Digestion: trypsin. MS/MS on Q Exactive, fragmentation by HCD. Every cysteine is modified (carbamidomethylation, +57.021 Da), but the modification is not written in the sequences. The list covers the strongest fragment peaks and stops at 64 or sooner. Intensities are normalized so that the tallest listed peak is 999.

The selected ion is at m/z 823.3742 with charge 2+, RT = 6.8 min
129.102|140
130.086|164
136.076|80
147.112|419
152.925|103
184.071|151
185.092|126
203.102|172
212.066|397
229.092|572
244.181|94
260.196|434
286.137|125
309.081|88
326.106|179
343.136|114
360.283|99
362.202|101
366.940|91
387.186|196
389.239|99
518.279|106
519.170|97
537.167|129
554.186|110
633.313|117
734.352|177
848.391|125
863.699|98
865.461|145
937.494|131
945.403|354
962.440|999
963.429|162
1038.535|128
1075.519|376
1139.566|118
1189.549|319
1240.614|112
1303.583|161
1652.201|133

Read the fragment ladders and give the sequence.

Precursor: m/z 823.3742; charge: 2+; neutral mass: 1644.734 Da.

The y ladder begins at 19.018 (water plus a proton) and is read from the C-terminus:
y1 147.112: +128.094 = K
y2 260.196: +113.084 = L/I
y3 389.239: +129.043 = E
y4 518.279: +129.040 = E
y5 633.313: +115.034 = D
y6 734.352: +101.039 = T
y7 848.391: +114.039 = N
y8 962.440: +114.049 = N
y9 1075.519: +113.079 = L/I
y10 1189.549: +114.030 = N
Last y ion to whole peptide (MH+): 456.19 = an unread stretch

The b series is read from the N-terminus and starts from a proton (1.007):
b2 229.092: +228.085 = a gap consistent with M + P, or N + N
b3 343.136: +114.044 = N

Between the cleavages of b 343.136 and y 1189.549, by the precursor mass: 114.06 = N

Reading, N- to C-terminus: (228.085 Da)NNNLNNTDEELK (unresolved stretches are given as masses). Mass does not tell L from I, so L stands for either.

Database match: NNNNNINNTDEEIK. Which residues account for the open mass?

The gap of 228.085 is NN, calculated 228.086.
Whole peptide: calculated 1644.734 Da, measured 1644.734.

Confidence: confident
Peak annotations:
129.102  y1-H2O
130.086  y1-NH3
147.112  y1
212.066  b2-NH3
229.092  b2
260.196  y2
326.106  b3-NH3
343.136  b3
389.239  y3
518.279  y4
554.186  b5-NH3
633.313  y5
734.352  y6
848.391  y7
945.403  y8-NH3
962.440  y8
1075.519  y9
1189.549  y10